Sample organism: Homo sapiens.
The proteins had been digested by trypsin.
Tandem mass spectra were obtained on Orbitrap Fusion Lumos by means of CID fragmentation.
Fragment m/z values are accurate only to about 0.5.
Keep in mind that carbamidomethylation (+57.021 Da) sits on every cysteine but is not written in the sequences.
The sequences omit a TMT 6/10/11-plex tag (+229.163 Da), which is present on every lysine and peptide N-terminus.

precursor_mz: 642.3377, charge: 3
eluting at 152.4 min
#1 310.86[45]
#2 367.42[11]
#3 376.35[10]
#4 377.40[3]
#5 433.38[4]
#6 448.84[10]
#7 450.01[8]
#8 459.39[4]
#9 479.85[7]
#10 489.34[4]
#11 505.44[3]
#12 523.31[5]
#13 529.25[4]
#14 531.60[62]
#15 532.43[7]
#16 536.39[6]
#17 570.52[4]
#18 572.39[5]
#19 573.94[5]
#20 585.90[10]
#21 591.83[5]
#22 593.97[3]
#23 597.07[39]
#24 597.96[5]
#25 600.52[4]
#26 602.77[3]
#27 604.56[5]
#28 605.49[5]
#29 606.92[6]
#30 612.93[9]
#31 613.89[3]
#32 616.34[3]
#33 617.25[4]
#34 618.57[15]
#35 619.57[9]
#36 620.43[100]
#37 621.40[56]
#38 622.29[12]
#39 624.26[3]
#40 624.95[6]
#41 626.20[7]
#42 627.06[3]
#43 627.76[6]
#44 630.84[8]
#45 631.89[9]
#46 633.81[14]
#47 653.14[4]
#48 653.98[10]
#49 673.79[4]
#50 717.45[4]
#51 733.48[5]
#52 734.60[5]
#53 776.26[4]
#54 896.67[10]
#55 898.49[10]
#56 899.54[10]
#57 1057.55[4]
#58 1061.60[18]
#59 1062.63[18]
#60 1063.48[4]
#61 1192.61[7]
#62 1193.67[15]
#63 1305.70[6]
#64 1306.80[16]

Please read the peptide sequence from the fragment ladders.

Converting the precursor at m/z 642.3377 (3+) to neutral mass gives 1923.991 Da.

y series, read from the C-terminus, starting from water plus a proton (19.018):
y1 376.35: +357.33 = K(+229.16)
y2 523.31: +146.96 = a gap consistent with F, or M(+15.99)
y3 620.43: +97.12 = P
y4 733.48: +113.05 = L/I
Subtract the last y ion from the whole peptide (MH+): 1191.52 = residues left unassigned

b ladder, read from the N-terminal end, beginning with a proton (1.007):
b? 572.39: +571.38 = possibly R + W, after taking off the terminal +229.16 (order not shown)
b? 898.49: +326.10 = a gap consistent with Y + Y
b? 1061.60: +163.11 = Y
b? 1192.61: +131.01 = M
b? 1305.70: +113.09 = L/I
Last b -> MH+ - H2O (whole peptide): 601.29 = residues left unassigned

From these steps alone: {571.38}{326.10}YMLP{146.96}K. Leu and Ile weigh the same, so both are written L.

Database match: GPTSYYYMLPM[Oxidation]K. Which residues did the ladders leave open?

[TMT6plex]-GPTS accounts for the 571.38 gap (calc. 571.317).
YY accounts for the 326.10 gap (calc. 326.127).
M[Oxidation] accounts for the 146.96 gap (calc. 147.035).
Calculated mass 1923.988 Da; observed 1923.991 Da.

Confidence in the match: very high
Ion assignments:
* 376.35 = y_1
* 523.31 = y_2
* 620.43 = y_3
* 310.86 = y_3 2+
* 733.48 = y_4
* 367.42 = y_4 2+
* 572.39 = b_4
* 898.49 = b_6
* 1061.60 = b_7
* 531.60 = b_7 2+
* 1192.61 = b_8
* 597.07 = b_8 2+
* 1305.70 = b_9
* 717.45 = b_5-H2O
* 377.40 = y_1 isotope